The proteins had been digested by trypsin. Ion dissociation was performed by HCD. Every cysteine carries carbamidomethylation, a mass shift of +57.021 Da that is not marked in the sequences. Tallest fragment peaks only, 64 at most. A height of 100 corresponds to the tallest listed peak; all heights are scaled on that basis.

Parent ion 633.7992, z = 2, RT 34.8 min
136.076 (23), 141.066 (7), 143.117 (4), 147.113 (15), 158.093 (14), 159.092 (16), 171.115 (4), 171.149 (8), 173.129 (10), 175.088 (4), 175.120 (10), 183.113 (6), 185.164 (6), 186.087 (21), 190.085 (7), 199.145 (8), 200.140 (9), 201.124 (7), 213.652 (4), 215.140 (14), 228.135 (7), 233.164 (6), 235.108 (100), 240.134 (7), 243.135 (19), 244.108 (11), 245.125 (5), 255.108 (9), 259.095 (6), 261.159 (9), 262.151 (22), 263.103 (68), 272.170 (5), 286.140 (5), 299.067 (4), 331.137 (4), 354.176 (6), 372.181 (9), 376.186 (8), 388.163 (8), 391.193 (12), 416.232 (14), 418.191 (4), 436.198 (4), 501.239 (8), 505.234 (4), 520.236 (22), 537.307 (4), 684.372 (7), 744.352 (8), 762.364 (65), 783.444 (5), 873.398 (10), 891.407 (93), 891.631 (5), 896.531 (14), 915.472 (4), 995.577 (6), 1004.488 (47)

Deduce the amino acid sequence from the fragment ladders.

The precursor, m/z 633.7992 with charge state 2+, has neutral mass 1265.584 Da.

Reading from the C-terminal end, the y series starts at water plus a proton (19.018):
y1 175.120: +156.102 = R
y2 262.151: +87.031 = S
y3 391.193: +129.042 = E
y4 520.236: +129.043 = E
y6 762.364: +242.128 = a gap that may be E + L/I, or K + N (this step gives no order)
y7 891.407: +129.043 = E
y8 1004.488: +113.081 = L/I
Final y -> MH+: 262.10 = a gap that may be D + F (this step gives no order)

The b-ion series, read from the N-terminus, with a start of 1.007 (one proton):
b2 263.103: +262.096 = a gap that may be D + F, or M + M (this step gives no order)
b3 376.186: +113.083 = L/I
b4 505.234: +129.048 = E

So far the sequence reads <262.096>LE<242.128>EESR, with masses in place of the unread parts. L is written for L/I.

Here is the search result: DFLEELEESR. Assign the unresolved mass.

262.096: DF, 262.095 by calculation
242.128: EL, 242.127 by calculation
Total: 1265.578 Da calculated, 1265.584 Da from the precursor.

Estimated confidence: very high
What each peak is: y1-NH3 at 158.093, y1 at 175.120, internal LE-CO at 215.140, internal FL-CO at 233.164, a2 at 235.108, internal LE at 243.135, y2-NH3 at 245.125, internal EE at 259.095, internal FL at 261.159, y2 at 262.151, b2 at 263.103, b3 at 376.186, y3 at 391.193, b4 at 505.234, y4 at 520.236, y6-H2O at 744.352, y6 at 762.364, y7-H2O at 873.398, y7 at 891.407, y8 at 1004.488